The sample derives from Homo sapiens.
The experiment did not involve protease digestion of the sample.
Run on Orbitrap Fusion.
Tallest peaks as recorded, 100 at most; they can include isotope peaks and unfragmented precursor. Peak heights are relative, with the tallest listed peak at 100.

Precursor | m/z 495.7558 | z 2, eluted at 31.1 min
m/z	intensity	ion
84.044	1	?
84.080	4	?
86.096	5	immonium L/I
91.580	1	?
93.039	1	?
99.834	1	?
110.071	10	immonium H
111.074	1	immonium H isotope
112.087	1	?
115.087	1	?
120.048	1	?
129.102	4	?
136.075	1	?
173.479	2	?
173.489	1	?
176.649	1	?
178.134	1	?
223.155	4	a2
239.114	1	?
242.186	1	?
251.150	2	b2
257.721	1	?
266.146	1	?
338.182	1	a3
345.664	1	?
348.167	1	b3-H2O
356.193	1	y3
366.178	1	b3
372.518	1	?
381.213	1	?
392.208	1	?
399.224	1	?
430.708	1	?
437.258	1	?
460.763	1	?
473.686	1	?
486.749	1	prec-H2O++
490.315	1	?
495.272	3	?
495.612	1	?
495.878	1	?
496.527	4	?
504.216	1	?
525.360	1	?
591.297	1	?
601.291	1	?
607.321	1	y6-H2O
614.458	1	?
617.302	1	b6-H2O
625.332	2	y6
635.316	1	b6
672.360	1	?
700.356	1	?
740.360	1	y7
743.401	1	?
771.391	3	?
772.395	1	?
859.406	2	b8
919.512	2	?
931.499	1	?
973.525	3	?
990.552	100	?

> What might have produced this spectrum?
HIDPTASHI (confidence 99%)

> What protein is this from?
Atos homolog protein A (ATOSA, Q32MH5), residues 495 to 503.